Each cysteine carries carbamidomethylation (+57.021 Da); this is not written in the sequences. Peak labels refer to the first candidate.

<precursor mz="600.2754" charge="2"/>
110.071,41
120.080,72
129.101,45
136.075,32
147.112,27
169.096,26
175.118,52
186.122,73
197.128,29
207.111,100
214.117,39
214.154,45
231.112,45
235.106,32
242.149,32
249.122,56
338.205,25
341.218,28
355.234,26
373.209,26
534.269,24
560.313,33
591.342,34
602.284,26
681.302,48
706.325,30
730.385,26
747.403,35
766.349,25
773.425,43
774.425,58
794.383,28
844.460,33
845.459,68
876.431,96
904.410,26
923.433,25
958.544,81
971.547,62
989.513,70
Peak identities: y1+ (147.112), y4+ (534.269), y5+ (681.302), y6+ (794.383), y7+ (923.433), y1-H2O+ (129.101), y6-CH4SO+ (730.385), a2+ (249.122), imm(F) (120.080)
Shortlist: {"EFELM[Oxidation]MQQK": "probable", "EFELMM[Oxidation]QQK": "unlikely"}
Mods: oxidation on M5; Molecular formula: C51H82N12O17S2; Precursor mass error: +0.0 ppm; Intensity explained: 20%; Backbone bonds with an ion: 5 of 8; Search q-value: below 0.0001; Species: Mus musculus; Measured neutral mass: 1198.536 Da; Stretches of unproven order: E1-F2, M6-Q8
Apparently also in the isolation window: QLLAGGVAGAVSR, charge 2, m/z 599.85; its peaks: y1+ (175.118), b2+ (242.149), b3+ (355.234), y6+ (560.313), y9+ (773.425), y10+ (844.460)

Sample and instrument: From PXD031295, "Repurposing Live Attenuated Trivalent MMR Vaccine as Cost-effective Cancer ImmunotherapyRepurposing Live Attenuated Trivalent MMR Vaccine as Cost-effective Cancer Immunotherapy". Taxonomy: Mus musculus. Cleavage enzyme: trypsin. Instrument: Orbitrap Exploris 480.